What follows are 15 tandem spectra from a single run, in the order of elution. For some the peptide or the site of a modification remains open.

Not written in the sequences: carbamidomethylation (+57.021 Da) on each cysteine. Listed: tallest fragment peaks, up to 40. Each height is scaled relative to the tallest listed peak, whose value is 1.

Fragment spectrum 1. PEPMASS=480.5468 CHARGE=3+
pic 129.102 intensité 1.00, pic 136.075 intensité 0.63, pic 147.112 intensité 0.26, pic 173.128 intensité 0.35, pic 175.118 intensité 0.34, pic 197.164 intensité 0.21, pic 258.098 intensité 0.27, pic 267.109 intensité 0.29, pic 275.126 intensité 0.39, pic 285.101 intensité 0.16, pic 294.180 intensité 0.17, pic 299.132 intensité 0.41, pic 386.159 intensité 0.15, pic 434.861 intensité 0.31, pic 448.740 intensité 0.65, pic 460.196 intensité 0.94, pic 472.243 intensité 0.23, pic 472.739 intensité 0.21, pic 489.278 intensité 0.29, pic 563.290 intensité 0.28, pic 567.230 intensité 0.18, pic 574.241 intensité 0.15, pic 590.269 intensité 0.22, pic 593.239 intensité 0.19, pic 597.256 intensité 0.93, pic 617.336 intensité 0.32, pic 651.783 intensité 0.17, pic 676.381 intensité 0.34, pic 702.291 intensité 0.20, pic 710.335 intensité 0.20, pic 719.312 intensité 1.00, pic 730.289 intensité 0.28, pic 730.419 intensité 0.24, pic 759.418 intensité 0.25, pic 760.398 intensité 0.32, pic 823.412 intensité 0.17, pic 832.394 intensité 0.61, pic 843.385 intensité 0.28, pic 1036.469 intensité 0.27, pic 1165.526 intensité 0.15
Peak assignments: y1 at 175.118 | y4 at 460.196 | y5 at 597.256 | y5++ at 299.132 | y6 at 710.335 | y8 at 1036.469 | y9 at 1165.526 | y10++ at 651.783 | y10+++ at 434.861 | b2 at 275.126 | b4 at 567.230 | b5 at 730.289 | b6 at 843.385 | b3-H2O at 386.159 | internal HEYY at 593.239 | immonium Y at 136.075
Suggested sequence: HHEYYLHMD[Dehydrated]GR (confidence 85%)
Calculated mass: 1438.6201 Da; Backbone bonds with an ion: 8 of 10; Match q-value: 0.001; Protein match: ATP-binding cassette sub-family D member 3 (ABCD3, P28288); Protein positions: 632-642; Precursor neutral mass: 1438.619 Da; Order not fixed by the main ion series: M8-G10

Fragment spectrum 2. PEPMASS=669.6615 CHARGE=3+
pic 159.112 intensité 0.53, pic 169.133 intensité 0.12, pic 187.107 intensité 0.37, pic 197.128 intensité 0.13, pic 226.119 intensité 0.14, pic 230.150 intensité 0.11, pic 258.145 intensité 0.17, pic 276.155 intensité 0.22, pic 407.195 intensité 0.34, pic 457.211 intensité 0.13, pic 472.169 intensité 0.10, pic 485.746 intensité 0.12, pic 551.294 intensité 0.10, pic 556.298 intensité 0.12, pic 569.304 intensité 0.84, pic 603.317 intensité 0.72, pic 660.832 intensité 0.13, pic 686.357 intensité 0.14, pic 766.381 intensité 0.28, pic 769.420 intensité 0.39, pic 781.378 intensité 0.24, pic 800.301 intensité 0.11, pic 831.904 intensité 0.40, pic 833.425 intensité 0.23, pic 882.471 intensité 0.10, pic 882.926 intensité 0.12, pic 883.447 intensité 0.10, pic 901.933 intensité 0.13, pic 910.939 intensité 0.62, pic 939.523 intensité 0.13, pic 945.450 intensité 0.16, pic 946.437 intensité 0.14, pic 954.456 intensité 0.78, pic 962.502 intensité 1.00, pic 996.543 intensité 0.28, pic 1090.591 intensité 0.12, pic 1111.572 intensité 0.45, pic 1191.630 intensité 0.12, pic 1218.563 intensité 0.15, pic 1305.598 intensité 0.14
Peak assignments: y2 at 276.155 | y3 at 407.195 | y5 at 603.317 | y6 at 766.381 | y8 at 962.502 | y9 at 1090.591 | y14++ at 781.378 | y15++ at 831.904 | y17++ at 910.939 | y18++ at 954.456 | b2 at 187.107 | y2-H2O at 258.145 | y17-H2O++ at 901.933 | y18-H2O++ at 945.450 | b3-H2O at 226.119 | a2 at 159.112 | internal PV-CO at 169.133 | internal PV at 197.128 | internal TK at 230.150 | internal PVME at 457.211
Suggested sequence: VSGTTSN[Ammonia-loss]GETKPVYPVMEK (confidence 70%)
Precursor neutral mass: 2005.963 Da

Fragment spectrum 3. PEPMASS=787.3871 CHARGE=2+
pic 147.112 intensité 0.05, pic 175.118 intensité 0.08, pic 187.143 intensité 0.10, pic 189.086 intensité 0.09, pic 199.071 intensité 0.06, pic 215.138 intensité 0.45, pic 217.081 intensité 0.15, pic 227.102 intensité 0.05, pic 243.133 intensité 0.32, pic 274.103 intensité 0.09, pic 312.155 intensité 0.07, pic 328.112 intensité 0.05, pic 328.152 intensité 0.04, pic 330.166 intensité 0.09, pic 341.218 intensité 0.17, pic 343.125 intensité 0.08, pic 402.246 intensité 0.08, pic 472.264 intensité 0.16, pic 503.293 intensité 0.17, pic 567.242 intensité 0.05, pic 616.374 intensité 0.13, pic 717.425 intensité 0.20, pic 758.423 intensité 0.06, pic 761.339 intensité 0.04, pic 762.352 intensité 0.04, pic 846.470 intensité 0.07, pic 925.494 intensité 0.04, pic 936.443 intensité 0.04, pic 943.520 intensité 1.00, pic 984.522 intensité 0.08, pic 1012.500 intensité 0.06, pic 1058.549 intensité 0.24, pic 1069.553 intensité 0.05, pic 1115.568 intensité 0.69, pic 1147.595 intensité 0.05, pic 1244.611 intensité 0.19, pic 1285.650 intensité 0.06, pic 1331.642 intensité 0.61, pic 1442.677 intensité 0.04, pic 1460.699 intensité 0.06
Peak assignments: y1 at 175.118 | y3 at 402.246 | y4 at 503.293 | y5 at 616.374 | y6 at 717.425 | y7 at 846.470 | y8 at 943.520 | y8++ at 472.264 | y9 at 1058.549 | y10 at 1115.568 | y11 at 1244.611 | y12 at 1331.642 | b2 at 243.133 | b3 at 330.166 | y13-H2O at 1442.677 | b3-H2O at 312.155 | a2 at 215.138 | internal ES-CO at 189.086 | internal ES-H2O at 199.071 | internal ES at 217.081 | internal PE at 227.102 | internal SEG at 274.103 | internal PET at 328.152
Suggested sequence: LESEGS[Formyl]PETLTNLR (confidence 90%)
Calculated mass: 1572.7631 Da; Backbone bonds with an ion: 11 of 13; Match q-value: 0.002; Protein match: Very-long-chain (3R)-3-hydroxyacyl-CoA dehydratase 3 (HACD3, Q9P035); Protein positions: 133-146; Precursor neutral mass: 1572.760 Da; Order not fixed by the main ion series: L1-E2, N12-L13

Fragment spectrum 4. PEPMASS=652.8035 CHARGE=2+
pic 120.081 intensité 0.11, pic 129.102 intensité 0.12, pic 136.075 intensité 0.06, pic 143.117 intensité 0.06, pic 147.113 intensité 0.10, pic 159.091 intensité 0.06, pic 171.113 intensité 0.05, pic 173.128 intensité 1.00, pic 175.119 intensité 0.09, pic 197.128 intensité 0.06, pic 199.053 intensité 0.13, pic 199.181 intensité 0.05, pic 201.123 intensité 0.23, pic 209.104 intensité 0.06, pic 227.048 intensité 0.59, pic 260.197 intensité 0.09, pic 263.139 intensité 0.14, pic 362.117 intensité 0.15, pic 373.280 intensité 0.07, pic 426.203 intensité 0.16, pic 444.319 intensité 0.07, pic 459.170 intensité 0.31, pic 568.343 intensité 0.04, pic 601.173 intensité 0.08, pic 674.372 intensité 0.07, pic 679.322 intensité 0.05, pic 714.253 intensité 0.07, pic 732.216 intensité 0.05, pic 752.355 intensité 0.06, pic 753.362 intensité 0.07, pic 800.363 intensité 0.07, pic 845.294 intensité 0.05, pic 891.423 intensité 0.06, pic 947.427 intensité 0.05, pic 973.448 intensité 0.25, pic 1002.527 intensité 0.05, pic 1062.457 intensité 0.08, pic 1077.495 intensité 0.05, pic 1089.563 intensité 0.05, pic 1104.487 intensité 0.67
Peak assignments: y1 at 147.113 | y2 at 260.197 | y3 at 373.280 | y4 at 444.319 | y6 at 674.372 | y9 at 973.448 | y10 at 1104.487 | b2 at 201.123 | y1-H2O at 129.102 | a2 at 173.128
Suggested sequence: SLMD[Dehydrated]SDDDALLK (confidence 40%) or SLMDSD[Dehydrated]DDALLK (confidence 40%) or SLMDS[Dehydrated]DDDALLK (confidence 10%)
Protein match: Short-chain dehydrogenase/reductase 3 (DHRS3, O75911); Protein positions: 131-142; Precursor neutral mass: 1303.592 Da

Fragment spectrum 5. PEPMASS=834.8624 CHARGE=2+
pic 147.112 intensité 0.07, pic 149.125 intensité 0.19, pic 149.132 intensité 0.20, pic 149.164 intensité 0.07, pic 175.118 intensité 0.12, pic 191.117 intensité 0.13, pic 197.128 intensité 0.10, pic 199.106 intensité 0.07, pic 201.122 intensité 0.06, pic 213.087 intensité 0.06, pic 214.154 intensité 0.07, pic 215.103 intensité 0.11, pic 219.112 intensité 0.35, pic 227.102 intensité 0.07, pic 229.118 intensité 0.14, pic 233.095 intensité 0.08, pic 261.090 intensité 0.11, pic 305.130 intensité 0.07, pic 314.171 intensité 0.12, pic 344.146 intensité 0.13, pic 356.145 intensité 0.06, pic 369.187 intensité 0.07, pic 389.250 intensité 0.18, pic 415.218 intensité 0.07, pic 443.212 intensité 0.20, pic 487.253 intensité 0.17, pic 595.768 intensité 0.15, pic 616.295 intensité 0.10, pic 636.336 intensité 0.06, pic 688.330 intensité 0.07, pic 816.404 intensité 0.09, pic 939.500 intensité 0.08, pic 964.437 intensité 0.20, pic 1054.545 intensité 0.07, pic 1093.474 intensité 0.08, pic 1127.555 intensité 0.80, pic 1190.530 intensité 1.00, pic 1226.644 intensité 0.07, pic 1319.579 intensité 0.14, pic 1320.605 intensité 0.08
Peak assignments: y1 at 175.118 | y3 at 389.250 | y6 at 688.330 | y8 at 964.437 | y9 at 1093.474 | y10 at 1190.530 | y10++ at 595.768 | y11 at 1319.579 | b2 at 219.112 | y4-NH3 at 487.253 | a2 at 191.117 | internal EP-CO at 199.106 | internal EP at 227.102 | internal ME-CO at 233.095 | internal ME at 261.090 | internal EPE at 356.145
Suggested sequence: FAMEPEEFD[Dehydrated]SDTLR (confidence 40%) or FAMEPEEFDSD[Dehydrated]TLR (confidence 40%) or FAMEPEEFDS[Dehydrated]DTLR (confidence 10%)
Protein match: Protein disulfide-isomerase A4 (PDIA4, P13667); Protein positions: 486-499; Precursor neutral mass: 1667.710 Da

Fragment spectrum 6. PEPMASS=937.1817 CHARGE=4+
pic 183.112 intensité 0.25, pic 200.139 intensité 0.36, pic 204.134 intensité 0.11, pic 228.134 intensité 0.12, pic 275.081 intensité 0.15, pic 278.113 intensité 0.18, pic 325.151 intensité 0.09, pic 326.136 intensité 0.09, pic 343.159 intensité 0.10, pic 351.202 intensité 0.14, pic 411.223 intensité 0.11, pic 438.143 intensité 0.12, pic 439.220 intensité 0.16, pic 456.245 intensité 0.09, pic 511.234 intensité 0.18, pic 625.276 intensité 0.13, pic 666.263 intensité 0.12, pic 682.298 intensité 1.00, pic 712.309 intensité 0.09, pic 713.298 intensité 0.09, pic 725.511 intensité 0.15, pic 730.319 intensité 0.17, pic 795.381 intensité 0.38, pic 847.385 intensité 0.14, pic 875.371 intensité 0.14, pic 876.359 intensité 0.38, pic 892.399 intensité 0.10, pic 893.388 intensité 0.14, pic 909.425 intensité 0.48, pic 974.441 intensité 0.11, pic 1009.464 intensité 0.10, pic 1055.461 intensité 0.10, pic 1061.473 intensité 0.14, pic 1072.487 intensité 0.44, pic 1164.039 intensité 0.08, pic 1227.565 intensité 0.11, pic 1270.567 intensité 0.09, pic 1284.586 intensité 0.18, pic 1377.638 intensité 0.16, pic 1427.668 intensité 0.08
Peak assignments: y2 at 204.134 | y3 at 351.202 | y4 at 511.234 | y5 at 625.276 | y6 at 682.298 | y7 at 795.381 | y8 at 909.425 | y9 at 1072.487 | y23++ at 1227.565 | y24++ at 1284.586 | y26++ at 1377.638 | b2 at 228.134 | b3 at 343.159 | b4 at 456.245 | b6 at 730.319 | b7 at 893.388 | y8-NH3 at 892.399 | y9-NH3 at 1055.461 | b3-H2O at 325.151 | b3-NH3 at 326.136 | b4-NH3 at 439.220 | b6-H2O at 712.309 | b6-NH3 at 713.298 | b7-H2O at 875.371 | b7-NH3 at 876.359 | b8-H2O at 974.441 | b9-H2O at 1061.473 | a2 at 200.139 | internal CN at 275.081 | internal NY at 278.113 | internal CNY at 438.143
Suggested sequence: QVDLCNYVSVNGATAHPHIEND[Dehydrated]GTVYNIGNCFGK (confidence 20%) or QVDLCNYVSVNGATAHPHIENDGT[Dehydrated]VYNIGNCFGK (confidence 5%) or QVDLCNYVSVNGAT[Dehydrated]AHPHIENDGTVYNIGNCFGK (confidence 5%)
Precursor neutral mass: 3744.698 Da

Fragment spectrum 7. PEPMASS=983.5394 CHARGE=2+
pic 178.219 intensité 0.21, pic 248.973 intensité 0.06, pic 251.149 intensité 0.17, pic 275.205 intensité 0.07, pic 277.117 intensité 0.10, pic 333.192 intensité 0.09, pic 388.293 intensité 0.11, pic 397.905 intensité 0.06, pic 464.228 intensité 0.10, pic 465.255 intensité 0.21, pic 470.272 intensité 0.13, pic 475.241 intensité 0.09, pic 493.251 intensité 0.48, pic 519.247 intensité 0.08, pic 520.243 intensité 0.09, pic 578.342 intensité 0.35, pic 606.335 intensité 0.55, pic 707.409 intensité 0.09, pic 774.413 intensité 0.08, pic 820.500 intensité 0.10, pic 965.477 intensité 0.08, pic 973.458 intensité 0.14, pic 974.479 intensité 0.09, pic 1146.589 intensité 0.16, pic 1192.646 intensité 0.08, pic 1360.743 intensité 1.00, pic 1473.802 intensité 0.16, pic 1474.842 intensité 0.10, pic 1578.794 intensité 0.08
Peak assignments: y2 at 275.205 | y3 at 388.293 | y6 at 707.409 | y7 at 820.500 | y11 at 1192.646 | y13 at 1360.743 | b6 at 493.251 | b7 at 606.335 | b9 at 774.413 | b13 at 1146.589 | b17 at 1578.794 | b6-H2O at 475.241 | a6 at 465.255 | a7 at 578.342 | internal HL at 251.149
Suggested sequence: GAVGAHLPASGLDIFGDLKK (confidence 90%)
Calculated mass: 1965.0684 Da; Backbone bonds with an ion: 7 of 19; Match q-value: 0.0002; Protein match: Signal peptidase complex catalytic subunit SEC11C (SEC11C, Q9BY50); Protein positions: 5-24; Precursor neutral mass: 1965.064 Da; Order not fixed by the main ion series: G1-H6, P8-A9, S10-D13, F15-D17

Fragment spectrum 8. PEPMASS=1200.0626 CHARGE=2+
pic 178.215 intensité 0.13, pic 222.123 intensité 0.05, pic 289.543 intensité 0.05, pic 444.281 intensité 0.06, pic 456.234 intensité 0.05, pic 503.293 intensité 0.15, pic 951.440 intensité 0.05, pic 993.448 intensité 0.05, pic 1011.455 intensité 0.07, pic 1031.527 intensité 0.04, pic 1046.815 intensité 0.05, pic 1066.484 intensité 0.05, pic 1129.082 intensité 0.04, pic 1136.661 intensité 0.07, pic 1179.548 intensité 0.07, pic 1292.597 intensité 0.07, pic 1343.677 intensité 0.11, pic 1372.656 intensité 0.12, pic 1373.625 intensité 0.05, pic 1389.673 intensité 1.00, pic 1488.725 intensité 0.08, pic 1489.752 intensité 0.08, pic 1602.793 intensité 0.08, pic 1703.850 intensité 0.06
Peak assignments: y4 at 503.293 | y8 at 951.440 | y10 at 1179.548 | y12 at 1389.673 | y13 at 1488.725 | y14 at 1602.793 | y15 at 1703.850 | y12-NH3 at 1372.656 | b9-NH3 at 993.448
Suggested sequence: YAFGQETNVPLNNFS[Formyl]ADQVTR (confidence 35%)
Precursor neutral mass: 2398.111 Da

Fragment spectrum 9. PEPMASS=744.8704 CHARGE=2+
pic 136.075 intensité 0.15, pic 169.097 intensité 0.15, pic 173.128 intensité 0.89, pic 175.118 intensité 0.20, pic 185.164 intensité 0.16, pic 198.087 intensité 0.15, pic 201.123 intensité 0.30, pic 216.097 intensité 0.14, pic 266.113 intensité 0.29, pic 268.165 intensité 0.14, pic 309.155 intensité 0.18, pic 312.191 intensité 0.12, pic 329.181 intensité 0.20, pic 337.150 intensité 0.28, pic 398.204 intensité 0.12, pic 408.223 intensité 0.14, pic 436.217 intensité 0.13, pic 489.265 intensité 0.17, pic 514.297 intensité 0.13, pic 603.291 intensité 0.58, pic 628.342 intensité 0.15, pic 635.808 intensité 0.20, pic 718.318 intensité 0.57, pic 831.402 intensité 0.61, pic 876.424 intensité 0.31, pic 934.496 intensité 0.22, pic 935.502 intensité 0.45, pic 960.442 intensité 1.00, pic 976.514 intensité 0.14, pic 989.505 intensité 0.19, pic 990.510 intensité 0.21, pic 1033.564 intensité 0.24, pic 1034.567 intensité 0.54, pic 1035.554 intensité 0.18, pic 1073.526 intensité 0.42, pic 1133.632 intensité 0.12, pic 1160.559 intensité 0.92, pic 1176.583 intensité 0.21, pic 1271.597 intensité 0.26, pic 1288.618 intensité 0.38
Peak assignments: y1 at 175.118 | y5 at 603.291 | y6 at 718.318 | y7 at 831.402 | y8 at 960.442 | y9 at 1073.526 | y10 at 1160.559 | y11 at 1288.618 | b2 at 201.123 | b3 at 329.181 | y11-NH3 at 1271.597 | y11-H2O++ at 635.808 | b4-H2O at 398.204 | a2 at 173.128 | internal QS-H2O at 198.087 | internal QS at 216.097
Suggested sequence: TVQSLEIDLD[Dehydrated]SMR (confidence 65%) or TVQSLEIDLDS[Dehydrated]MR (confidence 20%)
Protein match: Keratin, type I cytoskeletal 18 (KRT18, P05783); Protein positions: 302-314; Precursor neutral mass: 1487.726 Da

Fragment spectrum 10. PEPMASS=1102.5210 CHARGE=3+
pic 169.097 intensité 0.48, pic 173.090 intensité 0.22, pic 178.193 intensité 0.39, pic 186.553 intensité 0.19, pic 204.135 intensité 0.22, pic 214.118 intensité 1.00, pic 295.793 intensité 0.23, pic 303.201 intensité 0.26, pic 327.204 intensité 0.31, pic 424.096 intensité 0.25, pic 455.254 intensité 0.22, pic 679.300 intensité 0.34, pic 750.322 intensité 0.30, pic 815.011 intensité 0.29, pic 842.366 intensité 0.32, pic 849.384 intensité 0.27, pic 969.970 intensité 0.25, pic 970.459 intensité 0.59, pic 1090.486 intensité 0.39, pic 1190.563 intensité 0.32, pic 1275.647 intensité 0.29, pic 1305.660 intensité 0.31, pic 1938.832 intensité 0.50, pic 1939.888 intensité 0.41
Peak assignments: y2 at 204.135 | y3 at 303.201 | y6 at 679.300 | y7 at 842.366 | y9 at 1090.486 | b3 at 214.118 | b4 at 327.204 | b5 at 455.254
Suggested sequence: AAALQAGNGEEEILPHCNLQVFTYTCDVGK (confidence 90%)
Calculated mass: 3304.5493 Da; Backbone bonds with an ion: 8 of 29; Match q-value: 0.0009; Protein match: Retinol dehydrogenase 10 (RDH10, Q8IZV5); Protein positions: 92-121; Precursor neutral mass: 3304.541 Da; Order not fixed by the main ion series: A6-V21, F22-T23, T25-D27, G29-K30

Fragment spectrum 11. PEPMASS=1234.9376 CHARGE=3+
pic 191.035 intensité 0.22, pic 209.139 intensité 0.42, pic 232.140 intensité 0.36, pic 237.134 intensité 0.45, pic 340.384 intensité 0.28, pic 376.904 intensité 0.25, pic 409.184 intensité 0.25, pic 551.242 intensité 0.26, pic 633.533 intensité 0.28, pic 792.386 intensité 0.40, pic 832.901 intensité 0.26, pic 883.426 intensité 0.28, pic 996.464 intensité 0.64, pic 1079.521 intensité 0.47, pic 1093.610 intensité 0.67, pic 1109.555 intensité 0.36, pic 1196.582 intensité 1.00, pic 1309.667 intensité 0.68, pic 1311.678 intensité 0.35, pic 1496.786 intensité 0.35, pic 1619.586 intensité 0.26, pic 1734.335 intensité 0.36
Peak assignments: y2 at 232.140 | y9 at 996.464 | y10 at 1109.555 | y11 at 1196.582 | y12 at 1309.667 | b2 at 237.134 | b4 at 409.184 | b8 at 792.386 | b11 at 1079.521 | b17++ at 832.901 | a2 at 209.139
Suggested sequence: HVGDLGNVTADKDGVADVSIEDSVISLSGD[Dehydrated]HCIIGR (confidence 30%) or HVGDLGNVTADKDGVADVSIEDSVISLS[Dehydrated]GDHCIIGR (confidence 10%)
Precursor neutral mass: 3701.791 Da

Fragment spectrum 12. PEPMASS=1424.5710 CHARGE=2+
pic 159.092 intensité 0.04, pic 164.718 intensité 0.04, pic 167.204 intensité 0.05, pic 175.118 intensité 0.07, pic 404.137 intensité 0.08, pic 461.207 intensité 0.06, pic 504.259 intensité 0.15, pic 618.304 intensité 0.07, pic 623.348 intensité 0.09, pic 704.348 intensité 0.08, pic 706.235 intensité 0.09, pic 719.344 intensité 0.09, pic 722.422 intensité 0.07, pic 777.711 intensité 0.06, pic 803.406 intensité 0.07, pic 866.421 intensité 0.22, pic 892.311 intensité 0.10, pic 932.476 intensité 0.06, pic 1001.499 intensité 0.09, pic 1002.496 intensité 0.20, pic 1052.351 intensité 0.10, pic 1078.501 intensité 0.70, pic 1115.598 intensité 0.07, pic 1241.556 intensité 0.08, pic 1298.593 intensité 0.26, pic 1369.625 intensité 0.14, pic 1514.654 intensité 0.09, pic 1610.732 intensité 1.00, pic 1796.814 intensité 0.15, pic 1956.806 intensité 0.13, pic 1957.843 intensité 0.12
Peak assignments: y1 at 175.118 | y4 at 504.259 | y5 at 618.304 | y6 at 719.344 | y7 at 866.421 | y9 at 1078.501 | y10 at 1241.556 | y11 at 1298.593 | y12 at 1369.625 | y15 at 1610.732 | y16 at 1796.814 | b7 at 706.235 | b8 at 892.311 | b9 at 1052.351 | internal GWC at 404.137 | internal PDFT at 461.207 | immonium W at 159.092
Suggested sequence: D[Dehydrated]GSDYEGWCWPGSAGYPDFTNPTMR (confidence 35%) or DGSD[Dehydrated]YEGWCWPGSAGYPDFTNPTMR (confidence 35%) or DGS[Dehydrated]DYEGWCWPGSAGYPDFTNPTMR (confidence 10%) or DGSDYE[Dehydrated]GWCWPGSAGYPDFTNPTMR (confidence 5%)
Protein match: Neutral alpha-glucosidase AB (GANAB, Q14697); Protein positions: 494-518; Precursor neutral mass: 2847.127 Da

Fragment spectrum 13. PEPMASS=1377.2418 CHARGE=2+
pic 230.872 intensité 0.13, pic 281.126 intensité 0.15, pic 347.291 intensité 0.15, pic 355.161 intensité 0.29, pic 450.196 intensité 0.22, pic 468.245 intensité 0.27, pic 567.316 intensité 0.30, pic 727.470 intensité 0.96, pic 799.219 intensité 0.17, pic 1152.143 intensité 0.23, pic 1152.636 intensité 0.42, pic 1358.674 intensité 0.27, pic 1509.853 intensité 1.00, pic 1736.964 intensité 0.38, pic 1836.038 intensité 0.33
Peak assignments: y6 at 727.470 | y13 at 1509.853 | y16 at 1736.964 | y17 at 1836.038 | y21++ at 1152.143 | b4 at 450.196 | internal PQE at 355.161 | internal PQEI at 468.245 | y21++ 13C at 1152.636
Suggested sequence: NAYTPQEIVGGIPDSEQLLPELLKK at M+1 (confidence 60%)
Precursor neutral mass: 2752.469 Da (M+1 peak)

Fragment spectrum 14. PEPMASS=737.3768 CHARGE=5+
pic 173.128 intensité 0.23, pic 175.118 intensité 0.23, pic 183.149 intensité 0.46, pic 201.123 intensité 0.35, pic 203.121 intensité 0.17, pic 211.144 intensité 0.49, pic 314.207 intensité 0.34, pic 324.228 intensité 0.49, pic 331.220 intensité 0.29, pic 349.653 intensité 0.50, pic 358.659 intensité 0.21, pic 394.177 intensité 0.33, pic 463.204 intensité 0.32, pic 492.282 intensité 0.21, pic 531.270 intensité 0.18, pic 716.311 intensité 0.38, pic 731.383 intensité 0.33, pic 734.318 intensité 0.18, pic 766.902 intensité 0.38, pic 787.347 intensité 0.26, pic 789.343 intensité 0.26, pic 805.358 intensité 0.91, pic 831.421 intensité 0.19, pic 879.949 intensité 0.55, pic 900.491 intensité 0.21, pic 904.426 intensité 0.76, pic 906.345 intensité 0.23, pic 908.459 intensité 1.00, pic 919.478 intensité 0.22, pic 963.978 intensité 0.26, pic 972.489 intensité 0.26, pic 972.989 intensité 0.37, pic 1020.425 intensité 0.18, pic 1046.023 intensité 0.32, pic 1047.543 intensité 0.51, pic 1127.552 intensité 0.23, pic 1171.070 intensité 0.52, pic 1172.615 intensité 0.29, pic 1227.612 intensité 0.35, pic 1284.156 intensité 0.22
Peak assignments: y1 at 175.118 | y2 at 331.220 | y12++ at 731.383 | y13++ at 766.902 | y14++ at 831.421 | y15++ at 879.949 | y16++ at 908.459 | y17++ at 972.489 | y18++ at 1046.023 | y19++ at 1127.552 | y20++ at 1171.070 | y21++ at 1227.612 | y22++ at 1284.156 | b5 at 463.204 | b8 at 734.318 | b9 at 805.358 | b10 at 904.426 | y17-NH3++ at 963.978 | b8-H2O at 716.311 | b8-H2O++ at 358.659 | b9-H2O at 787.347 | b9-H2O++ at 394.177 | internal LS-CO at 173.128 | internal PL-CO at 183.149 | internal LS at 201.123 | internal PL at 211.144 | internal LLS at 314.207 | internal PLL at 324.228 | y17++ 13C at 972.989
Suggested sequence: HNPGGPSSAVPLLLSYFQGPEAGPVHLFTTYDRR at M+2 (confidence 99%)
Calculated mass: 3679.8536 Da; Backbone bonds with an ion: 17 of 33; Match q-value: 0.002; Protein match: Retinol-binding protein 3 (RBP3, P10745); Protein positions: 480-513; Precursor neutral mass: 3681.848 Da (M+2 peak); Order not fixed by the main ion series: H1-G5, P6-S8, P11-L12, G23-D32

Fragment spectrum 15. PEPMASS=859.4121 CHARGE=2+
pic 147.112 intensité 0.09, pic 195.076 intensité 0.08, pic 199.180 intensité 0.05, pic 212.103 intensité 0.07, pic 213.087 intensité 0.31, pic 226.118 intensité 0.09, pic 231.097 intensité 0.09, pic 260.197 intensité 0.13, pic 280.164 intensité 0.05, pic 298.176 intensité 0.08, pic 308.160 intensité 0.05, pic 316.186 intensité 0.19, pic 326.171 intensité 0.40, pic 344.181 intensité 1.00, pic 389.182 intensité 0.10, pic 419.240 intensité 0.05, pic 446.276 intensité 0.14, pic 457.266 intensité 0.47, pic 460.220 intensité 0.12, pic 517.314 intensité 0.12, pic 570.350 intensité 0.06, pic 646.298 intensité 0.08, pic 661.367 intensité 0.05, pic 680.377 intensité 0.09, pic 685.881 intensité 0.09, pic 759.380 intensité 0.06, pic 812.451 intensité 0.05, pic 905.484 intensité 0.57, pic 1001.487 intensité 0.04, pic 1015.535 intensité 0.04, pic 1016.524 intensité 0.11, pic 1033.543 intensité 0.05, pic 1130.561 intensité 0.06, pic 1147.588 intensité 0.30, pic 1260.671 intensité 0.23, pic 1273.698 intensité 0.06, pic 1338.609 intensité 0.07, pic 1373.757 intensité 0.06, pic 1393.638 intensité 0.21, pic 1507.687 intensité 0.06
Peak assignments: y3 at 419.240 | y5 at 661.367 | y11 at 1393.638 | y12 at 1507.687 | y6-NH3 at 759.380 | b3-NH3 at 308.160
Suggested sequence: IPNPD[Dehydrated]FFEDLEPFR (confidence 20%) or IPNPDFFED[Dehydrated]LEPFR (confidence 15%)
Precursor neutral mass: 1716.810 Da

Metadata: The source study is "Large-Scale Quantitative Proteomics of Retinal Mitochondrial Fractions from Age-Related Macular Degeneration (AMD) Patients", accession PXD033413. The sample analysed here came from Homo sapiens. Experimental condition: material: retinal pigment epithelium, organelle-enriched fraction; clinical group: early AMD (Minnesota Grading System stage 2). The sample was digested using trypsin. Note that the instrument was Orbitrap Fusion Lumos.